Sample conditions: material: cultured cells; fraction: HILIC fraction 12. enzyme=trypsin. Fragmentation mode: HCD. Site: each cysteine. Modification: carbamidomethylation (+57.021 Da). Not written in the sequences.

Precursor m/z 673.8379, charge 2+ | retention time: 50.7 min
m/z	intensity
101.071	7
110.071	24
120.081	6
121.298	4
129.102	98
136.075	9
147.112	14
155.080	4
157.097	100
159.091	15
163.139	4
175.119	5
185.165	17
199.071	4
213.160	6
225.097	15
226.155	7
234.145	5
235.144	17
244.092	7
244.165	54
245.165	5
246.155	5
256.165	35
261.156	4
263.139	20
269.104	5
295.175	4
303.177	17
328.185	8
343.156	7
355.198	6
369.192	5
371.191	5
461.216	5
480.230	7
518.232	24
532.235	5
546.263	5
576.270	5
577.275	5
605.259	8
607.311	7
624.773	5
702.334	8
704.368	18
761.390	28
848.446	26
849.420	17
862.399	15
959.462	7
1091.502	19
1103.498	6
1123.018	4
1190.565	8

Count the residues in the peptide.
Its length is 12 residues.

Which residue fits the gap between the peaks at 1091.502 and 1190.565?
The observed gap, 99.063, agrees with the residue mass of valine (V), 99.068.

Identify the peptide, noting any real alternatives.
(+43.01)-LVDQSGPPHEPK (confidence 0.99)

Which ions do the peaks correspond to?
147.112,y1
244.165,y2
607.311,y5
704.368,y6
761.390,y7
1091.502,y10
546.263,y10++
1190.565,y11
157.097,b1
256.165,b2
371.191,b3
1103.498,b10
226.155,y2-H2O
355.198,y3-H2O
959.462,y9-NH3
480.230,y9-NH3++
129.102,a1
155.080,GP internal
244.092,DQ internal
461.216,PPHE internal
101.071,immonium Q
110.071,immonium H

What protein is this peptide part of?
Double-stranded RNA-specific adenosine deaminase (ADAR, P55265), residues 746 to 757.

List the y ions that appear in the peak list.
y1, y2, y5, y6, y7, y10 and y11.

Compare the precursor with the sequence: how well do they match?
The theoretical m/z is 673.8386, which gives an error of -1.0 ppm.

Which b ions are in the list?
b1, b2, b3 and b10.